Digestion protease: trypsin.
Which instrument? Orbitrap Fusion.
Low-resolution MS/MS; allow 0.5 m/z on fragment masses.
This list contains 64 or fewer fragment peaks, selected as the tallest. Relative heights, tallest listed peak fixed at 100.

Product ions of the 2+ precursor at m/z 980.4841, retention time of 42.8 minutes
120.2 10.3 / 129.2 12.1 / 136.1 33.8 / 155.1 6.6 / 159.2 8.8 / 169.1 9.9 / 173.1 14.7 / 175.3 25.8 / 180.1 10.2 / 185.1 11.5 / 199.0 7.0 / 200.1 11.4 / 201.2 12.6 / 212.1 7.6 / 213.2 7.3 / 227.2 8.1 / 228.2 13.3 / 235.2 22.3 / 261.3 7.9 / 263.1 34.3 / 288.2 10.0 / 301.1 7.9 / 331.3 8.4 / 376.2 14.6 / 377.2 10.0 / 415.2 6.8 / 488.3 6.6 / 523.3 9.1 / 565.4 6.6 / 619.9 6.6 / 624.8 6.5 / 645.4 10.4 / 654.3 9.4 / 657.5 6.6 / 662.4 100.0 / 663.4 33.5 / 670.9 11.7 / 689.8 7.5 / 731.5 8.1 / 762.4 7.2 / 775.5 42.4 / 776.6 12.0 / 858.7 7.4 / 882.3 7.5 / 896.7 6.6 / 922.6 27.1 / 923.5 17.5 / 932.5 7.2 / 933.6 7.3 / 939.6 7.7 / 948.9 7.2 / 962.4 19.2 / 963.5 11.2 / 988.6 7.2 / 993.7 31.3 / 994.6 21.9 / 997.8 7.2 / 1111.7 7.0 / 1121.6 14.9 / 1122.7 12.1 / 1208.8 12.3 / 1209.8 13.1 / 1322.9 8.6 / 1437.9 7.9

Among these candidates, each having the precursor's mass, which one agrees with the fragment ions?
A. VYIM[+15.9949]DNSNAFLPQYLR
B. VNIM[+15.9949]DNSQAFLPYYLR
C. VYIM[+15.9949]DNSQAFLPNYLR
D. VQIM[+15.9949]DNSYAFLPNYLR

C, VYIM[+15.9949]DNSQAFLPNYLR.

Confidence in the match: very high
Marked peaks:
* 175.3 = y1
* 288.2 = y2
* 565.4 = y4
* 662.4 = y5
* 775.5 = y6
* 922.6 = y7
* 993.7 = y8
* 1121.6 = y9
* 1208.8 = y10
* 1322.9 = y11
* 1437.9 = y12
* 263.1 = b2
* 376.2 = b3
* 523.3 = b4
* 645.4 = y5-NH3
* 235.2 = a2
* 939.6 = a8
* 120.2 = immonium F
* 136.1 = immonium Y
* 663.4 = y5 isotope
* 776.6 = y6 isotope
* 923.5 = y7 isotope
* 994.6 = y8 isotope
* 1122.7 = y9 isotope